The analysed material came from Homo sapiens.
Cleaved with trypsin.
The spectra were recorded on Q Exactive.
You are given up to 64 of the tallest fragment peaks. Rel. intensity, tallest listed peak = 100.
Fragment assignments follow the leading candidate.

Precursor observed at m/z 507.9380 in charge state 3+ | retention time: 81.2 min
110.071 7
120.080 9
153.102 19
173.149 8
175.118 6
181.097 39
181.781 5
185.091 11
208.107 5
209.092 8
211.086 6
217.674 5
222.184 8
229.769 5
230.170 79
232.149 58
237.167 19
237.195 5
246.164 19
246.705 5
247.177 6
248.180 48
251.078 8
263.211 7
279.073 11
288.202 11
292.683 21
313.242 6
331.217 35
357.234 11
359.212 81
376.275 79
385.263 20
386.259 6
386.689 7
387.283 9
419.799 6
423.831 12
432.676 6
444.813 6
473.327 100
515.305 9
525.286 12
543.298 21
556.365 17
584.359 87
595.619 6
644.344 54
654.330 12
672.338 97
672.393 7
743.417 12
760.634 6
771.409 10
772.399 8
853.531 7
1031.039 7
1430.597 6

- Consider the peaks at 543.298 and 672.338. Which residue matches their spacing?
  Gap of 129.040 observed, consistent with residue mass 129.043 for glutamate (E).

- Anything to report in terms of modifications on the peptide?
  Yes. To report: a TMT 6/10/11-plex tag on the N-terminus, phosphorylation on T7 and a TMT 6/10/11-plex tag on K9.

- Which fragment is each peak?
  185.09: int(PS); 230.17: tag ion; 237.17: y2 2+; 251.08: int(PT[+79.9663]-CO); 279.07: int(PT[+79.9663]); 331.22: a1; 359.21: b1; 376.28: y1; 473.33: y2; 515.31: a3; 525.29: b3-H2O; 543.30: b3; 556.37: y3-H3PO4; 644.34: a4; 672.34: b4; 743.42: a5; 771.41: b5

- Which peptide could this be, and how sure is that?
  [+229.1629]-EPSEVPT[+79.9663]PK[+229.1629] - 0.99

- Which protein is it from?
  High mobility group protein HMG-I/HMG-Y (HMGA1, P17096), residues 47 to 55.